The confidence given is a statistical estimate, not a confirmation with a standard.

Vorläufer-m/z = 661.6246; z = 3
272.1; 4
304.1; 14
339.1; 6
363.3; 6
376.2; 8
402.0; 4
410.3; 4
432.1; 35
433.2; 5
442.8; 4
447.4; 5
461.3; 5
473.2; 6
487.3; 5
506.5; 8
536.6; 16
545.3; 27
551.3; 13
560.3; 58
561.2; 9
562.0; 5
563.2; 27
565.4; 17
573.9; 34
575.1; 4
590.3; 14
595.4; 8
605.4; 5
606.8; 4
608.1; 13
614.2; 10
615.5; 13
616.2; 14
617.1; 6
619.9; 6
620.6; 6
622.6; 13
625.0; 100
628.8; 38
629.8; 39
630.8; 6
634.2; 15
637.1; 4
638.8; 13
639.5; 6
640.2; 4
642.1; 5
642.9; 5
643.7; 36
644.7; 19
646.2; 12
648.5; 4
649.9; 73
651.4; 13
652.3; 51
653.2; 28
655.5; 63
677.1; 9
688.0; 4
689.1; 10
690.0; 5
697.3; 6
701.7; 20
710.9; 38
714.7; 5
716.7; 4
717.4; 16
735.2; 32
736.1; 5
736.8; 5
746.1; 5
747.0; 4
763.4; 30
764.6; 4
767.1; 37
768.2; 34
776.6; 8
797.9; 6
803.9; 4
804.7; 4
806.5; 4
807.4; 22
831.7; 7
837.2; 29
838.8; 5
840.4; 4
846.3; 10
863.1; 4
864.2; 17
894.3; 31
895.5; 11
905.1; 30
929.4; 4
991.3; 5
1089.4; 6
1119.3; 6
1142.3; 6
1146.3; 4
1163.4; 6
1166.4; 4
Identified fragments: b9++ (625.0), p-H2O+++ (655.5), b8++ (560.3), b11++ (710.9), b12-H2O++ (767.1), y3 (432.1), y10++ (573.9), y6 (735.2), b6 (894.3), b14++ (905.1), b5 (837.2), y9++ (545.3), y4 (563.2), b11-H2O++ (701.7), y7 (864.2), y2 (304.1), b3 (590.3), b10-H2O++ (651.4), b8-H2O++ (551.3), y5-H2O (646.2), b6 isotope (895.5), b4 (677.1), y9 (1089.4), y12++ (697.3), b8 (1119.3), y6 isotope (736.1), y3 isotope (433.2), b7 (991.3)
Peptide: [TMT6plex]-DMNSC[Carbamidomethyl]GPQEATMQER [very strong]
Mods: a TMT 6/10/11-plex tag on the N-terminus and carbamidomethylation on C5; Theoretical neutral mass: 1981.8495 Da; Error: +1.3 ppm; Intensity explained: 47%; Bond coverage: 11 of 14; Measured neutral mass: 1981.852 Da; Residues the ladder does not order: D1-N3, A10-T11

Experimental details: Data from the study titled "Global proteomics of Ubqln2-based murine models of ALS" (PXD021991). Organisms in this study: Homo sapiens and Mus musculus. Sample conditions: material: hippocampus; tmt channels: Ubqln2 knockout and wild type littermates mixed; method: TMT10-plex SPS-MS3, Orbitrap Fusion; fraction: 5. The proteins were cleaved with trypsin. Fragmentation method: CID. Low-resolution MS/MS; allow 0.5 m/z on fragment masses.